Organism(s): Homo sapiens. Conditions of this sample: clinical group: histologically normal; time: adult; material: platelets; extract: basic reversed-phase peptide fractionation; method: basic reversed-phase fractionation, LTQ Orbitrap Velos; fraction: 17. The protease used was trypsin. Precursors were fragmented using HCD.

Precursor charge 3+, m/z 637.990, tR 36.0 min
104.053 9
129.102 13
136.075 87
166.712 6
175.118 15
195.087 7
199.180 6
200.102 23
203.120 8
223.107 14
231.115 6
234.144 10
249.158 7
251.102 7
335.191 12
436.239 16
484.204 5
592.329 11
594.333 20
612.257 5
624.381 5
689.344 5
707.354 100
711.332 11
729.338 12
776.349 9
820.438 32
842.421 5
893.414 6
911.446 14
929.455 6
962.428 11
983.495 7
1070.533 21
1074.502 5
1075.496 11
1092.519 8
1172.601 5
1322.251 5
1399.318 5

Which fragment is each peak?
y1-H2O: 129.102
Imm-Y: 136.075
internal SY-CO: 223.107
y2: 234.144
internal SY: 251.102
y3: 335.191
y4: 436.239
b4-H2O: 484.204
y6: 592.329
b5-H2O: 612.257
y7: 707.354
b6-H2O: 711.332
b6: 729.338
y8: 820.438
b7: 842.421
b8-H2O: 911.446
b8: 929.455
y9: 983.495
y10: 1070.533
b9-H2O: 1074.502
b9-NH3: 1075.496
b9: 1092.519

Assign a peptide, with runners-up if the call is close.
  EKEDQVLSYIN[+0.9840]GVTTSK - firm

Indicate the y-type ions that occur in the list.
y2, y3, y4, y6, y7, y8, y9 and y10.

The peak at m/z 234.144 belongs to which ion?
The signal at m/z 234.144 corresponds to y2, namely the last 2 residues (SK), charge 1+.

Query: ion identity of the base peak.
Ion: y7. m/z: 707.354. Corresponds to the last 7 residues (NGVTTSK), charge 1+.